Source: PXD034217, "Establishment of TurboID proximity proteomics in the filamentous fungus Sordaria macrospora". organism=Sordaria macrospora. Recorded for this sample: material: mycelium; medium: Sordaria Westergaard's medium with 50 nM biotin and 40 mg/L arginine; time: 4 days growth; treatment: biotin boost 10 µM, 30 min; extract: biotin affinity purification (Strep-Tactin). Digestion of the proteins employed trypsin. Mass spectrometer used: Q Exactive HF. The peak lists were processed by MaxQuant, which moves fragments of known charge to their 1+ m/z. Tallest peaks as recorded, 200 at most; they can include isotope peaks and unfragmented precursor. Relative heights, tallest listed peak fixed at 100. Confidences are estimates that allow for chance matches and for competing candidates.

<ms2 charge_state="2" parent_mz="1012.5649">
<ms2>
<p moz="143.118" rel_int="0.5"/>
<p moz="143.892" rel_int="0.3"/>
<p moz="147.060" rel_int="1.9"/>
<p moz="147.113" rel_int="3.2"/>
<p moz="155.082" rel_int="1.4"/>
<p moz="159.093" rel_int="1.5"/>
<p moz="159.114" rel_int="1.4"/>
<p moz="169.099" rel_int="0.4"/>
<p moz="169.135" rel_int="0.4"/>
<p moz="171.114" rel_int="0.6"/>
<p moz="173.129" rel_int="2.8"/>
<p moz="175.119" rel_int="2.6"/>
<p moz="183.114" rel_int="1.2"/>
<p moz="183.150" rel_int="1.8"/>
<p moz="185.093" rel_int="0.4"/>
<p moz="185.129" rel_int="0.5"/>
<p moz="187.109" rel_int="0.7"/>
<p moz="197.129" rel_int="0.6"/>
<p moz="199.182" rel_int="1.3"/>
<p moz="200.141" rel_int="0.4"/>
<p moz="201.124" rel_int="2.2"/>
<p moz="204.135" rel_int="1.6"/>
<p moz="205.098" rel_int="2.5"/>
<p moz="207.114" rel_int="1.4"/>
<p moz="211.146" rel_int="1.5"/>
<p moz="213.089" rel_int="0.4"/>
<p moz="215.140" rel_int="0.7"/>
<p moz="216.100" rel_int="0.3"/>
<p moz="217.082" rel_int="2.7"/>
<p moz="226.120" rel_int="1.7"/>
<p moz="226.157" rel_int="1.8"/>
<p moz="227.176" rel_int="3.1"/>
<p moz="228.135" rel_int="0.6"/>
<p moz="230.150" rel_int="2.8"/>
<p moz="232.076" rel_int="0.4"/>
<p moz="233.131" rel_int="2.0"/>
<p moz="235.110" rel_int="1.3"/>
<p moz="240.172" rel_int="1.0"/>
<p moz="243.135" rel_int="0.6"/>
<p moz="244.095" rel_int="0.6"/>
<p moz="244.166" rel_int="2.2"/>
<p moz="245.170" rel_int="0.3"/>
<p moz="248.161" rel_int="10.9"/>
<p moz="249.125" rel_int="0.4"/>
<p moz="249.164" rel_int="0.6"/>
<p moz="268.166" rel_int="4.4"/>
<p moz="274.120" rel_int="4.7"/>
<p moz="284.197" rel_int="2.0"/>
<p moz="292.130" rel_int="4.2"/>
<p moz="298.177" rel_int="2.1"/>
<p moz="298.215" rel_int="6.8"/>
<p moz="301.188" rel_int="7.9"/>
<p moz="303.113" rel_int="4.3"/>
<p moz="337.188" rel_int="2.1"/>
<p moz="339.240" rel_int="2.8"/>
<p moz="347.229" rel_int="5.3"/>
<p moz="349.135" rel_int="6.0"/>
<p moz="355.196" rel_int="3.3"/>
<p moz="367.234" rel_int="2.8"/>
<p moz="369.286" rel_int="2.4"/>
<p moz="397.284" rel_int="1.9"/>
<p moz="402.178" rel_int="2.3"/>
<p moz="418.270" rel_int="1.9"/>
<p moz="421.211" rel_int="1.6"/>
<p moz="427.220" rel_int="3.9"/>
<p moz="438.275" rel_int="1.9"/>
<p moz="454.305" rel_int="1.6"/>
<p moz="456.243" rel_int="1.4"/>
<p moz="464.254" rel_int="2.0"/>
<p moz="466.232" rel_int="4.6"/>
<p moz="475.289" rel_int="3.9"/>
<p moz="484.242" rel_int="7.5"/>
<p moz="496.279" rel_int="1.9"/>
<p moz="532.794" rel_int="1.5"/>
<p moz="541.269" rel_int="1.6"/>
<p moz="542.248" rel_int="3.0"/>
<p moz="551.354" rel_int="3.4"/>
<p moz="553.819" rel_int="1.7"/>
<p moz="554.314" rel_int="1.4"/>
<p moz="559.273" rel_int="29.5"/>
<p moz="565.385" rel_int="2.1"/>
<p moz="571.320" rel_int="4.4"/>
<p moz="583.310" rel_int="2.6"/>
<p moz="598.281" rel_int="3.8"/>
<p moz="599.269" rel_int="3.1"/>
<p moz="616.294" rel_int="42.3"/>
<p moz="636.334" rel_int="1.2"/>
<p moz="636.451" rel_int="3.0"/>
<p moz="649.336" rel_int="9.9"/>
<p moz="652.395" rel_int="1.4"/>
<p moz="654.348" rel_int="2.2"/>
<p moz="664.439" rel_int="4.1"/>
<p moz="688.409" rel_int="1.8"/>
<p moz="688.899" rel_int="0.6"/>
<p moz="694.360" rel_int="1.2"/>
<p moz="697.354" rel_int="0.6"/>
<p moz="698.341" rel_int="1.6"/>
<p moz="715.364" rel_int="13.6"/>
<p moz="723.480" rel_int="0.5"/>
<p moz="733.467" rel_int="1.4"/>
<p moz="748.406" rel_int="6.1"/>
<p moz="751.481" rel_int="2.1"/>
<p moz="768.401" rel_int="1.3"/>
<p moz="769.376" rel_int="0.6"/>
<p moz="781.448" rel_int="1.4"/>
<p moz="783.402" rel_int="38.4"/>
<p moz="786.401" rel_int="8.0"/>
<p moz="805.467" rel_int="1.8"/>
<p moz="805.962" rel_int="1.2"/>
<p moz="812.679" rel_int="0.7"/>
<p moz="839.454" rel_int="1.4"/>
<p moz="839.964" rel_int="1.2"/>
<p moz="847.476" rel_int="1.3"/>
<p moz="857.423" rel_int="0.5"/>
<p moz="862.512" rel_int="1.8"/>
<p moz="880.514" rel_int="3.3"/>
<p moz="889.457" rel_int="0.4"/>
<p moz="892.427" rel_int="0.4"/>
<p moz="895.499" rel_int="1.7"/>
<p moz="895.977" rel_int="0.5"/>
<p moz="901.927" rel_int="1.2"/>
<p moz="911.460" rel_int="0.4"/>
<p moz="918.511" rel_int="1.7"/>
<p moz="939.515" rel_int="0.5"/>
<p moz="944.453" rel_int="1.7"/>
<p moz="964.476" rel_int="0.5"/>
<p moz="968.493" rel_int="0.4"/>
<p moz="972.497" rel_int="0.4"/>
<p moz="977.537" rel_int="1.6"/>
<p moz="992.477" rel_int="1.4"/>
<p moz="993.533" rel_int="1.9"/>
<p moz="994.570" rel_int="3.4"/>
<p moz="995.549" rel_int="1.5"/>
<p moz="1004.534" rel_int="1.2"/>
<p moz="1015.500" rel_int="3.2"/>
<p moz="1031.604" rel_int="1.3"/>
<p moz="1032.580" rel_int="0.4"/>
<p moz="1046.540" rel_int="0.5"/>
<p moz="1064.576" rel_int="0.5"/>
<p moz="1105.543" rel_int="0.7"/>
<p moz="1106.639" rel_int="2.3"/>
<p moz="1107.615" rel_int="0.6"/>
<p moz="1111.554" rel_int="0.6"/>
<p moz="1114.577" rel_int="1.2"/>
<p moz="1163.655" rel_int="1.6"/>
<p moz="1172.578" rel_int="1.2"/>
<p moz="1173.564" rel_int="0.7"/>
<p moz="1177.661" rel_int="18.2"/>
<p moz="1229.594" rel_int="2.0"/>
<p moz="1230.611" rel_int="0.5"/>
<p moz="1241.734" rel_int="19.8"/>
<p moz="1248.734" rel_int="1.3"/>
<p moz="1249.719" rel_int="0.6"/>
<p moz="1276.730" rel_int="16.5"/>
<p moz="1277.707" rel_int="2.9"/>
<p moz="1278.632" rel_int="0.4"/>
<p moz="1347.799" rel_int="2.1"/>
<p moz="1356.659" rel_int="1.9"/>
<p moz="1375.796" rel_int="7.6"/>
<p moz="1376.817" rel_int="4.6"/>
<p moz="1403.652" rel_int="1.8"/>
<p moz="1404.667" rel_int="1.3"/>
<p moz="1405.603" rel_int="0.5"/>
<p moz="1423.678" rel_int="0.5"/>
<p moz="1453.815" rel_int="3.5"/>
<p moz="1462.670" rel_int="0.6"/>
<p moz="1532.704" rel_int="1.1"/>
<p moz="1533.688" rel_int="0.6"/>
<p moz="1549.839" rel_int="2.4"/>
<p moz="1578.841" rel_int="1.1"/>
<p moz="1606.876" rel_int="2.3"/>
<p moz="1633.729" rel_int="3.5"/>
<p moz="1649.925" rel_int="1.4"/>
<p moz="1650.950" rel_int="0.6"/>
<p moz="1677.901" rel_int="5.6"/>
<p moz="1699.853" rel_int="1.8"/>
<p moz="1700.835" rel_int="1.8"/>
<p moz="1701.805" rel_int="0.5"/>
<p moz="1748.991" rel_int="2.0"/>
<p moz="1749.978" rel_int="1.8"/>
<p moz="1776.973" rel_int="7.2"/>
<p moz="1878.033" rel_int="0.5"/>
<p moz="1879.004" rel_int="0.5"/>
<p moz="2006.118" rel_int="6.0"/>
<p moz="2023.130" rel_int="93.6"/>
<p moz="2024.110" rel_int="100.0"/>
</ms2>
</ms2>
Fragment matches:
147.11 y1
248.16 y2
347.23 y3
418.27 y4
475.29 y5
649.34 y6
748.41 y7
847.48 y8
918.51 y9
1031.60 y10
1241.73 y12
1453.82 y14
805.47 y15++
215.14 b2
571.32 b5
783.40 b7
993.53 b9
1106.64 b10
553.82 b10++
1177.66 b11
1276.73 b12
1375.80 b13
688.41 b13++
1549.84 b14
1606.88 b15
1677.90 b16
839.45 b16++
1776.97 b17
1878.03 b18
939.52 b18++
230.15 y2-H2O
197.13 b2-H2O
268.17 b3-H2O
1248.73 a12
1347.80 a13
228.14 int. GAV
284.20 int. LAV
298.22 int. ILA
303.11 int. C(pam)GA
397.28 int. ILAV
249.16 y2 isotope
805.96 y15++ isotope
Leading candidate: LTAERPDPILAVVC(pam)GAVTK - 0.90
Formula: C89H154N24O27S | Precursor error: +0.8 ppm | Matched intensity: 29% | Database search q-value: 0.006 | From protein: Biotin carboxylase (SMACR_09567, A0A8S8ZG96) | Position in protein: 562-580 | Organism: Sordaria macrospora | Order not fixed by the main ion series: L1-T2, A3-E4, P6-D7, P8-I9